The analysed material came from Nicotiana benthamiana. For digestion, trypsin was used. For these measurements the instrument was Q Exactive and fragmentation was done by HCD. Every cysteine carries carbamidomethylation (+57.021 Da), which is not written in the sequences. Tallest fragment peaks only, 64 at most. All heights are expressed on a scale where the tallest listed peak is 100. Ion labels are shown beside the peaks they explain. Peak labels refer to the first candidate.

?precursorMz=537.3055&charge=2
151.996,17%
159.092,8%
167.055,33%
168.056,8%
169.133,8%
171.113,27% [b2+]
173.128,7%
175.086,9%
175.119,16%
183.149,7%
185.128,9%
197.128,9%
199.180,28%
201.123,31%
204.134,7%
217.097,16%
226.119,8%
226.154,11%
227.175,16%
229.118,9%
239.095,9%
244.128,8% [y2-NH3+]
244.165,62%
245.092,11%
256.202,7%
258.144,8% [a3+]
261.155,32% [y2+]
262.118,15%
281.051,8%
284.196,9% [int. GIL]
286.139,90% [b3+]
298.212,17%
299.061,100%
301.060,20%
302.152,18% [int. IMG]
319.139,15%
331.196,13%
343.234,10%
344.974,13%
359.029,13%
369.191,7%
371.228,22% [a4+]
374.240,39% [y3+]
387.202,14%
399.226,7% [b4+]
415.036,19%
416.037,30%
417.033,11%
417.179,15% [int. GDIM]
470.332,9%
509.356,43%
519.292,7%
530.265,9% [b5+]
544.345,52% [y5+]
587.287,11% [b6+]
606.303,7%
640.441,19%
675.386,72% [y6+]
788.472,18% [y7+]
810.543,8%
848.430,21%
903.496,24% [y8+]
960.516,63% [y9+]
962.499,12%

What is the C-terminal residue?
That is lysine (K).

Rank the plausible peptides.
1. LGDIMGILNK	firm
Probable second peptide in the scan: FNGIAILVPK/2 at m/z 536.33, with y2+ 244.165, b2+ 262.118, b3+ 319.139, y3+ 343.234, y6+ 640.441, y8+ 810.543